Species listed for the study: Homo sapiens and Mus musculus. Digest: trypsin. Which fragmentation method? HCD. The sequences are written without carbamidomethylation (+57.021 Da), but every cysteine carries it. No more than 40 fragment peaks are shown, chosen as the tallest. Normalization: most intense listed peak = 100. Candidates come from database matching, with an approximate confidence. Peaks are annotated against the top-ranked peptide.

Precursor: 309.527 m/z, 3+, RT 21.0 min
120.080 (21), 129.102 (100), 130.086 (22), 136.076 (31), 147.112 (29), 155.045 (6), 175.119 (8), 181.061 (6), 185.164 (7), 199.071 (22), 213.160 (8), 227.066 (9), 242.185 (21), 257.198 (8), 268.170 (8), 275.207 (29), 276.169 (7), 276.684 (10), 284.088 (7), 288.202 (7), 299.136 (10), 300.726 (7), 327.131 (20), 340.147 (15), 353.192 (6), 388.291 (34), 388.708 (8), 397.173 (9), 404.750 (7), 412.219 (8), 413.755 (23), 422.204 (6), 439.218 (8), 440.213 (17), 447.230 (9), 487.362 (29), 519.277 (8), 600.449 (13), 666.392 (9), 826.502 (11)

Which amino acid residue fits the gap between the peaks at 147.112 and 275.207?
Gap 128.095: lysine (K), residue mass 128.095.

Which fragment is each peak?
y(1) (147.11) | y(2) (275.21) | y(3) (388.29) | y(4) (487.36) | b(2) (199.07) | b(4) (440.21) | y(1)-H2O (129.10) | y(1)-NH3 (130.09) | y(2)-H2O (257.20) | b(2)-H2O (181.06) | b(4)-H2O (422.20) | a(4) (412.22)

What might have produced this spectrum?
[Gln->pyro-Glu]-QSLQVLKK, 90% / [Gln->pyro-Glu]-QSQLVLKK, 5%
Two adjacent residues could be the other way round.

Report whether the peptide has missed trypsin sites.
It contains 1, located after K7.

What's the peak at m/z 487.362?
m/z: 487.362 | Ion: y(4) | Description: the last 4 residues (VLKK), charge 1+

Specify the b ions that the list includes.
b2 and b4.

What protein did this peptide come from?
Probable E3 ubiquitin-protein ligase HERC6 (HERC6, Q8IVU3, Homo sapiens), residues 514 to 521.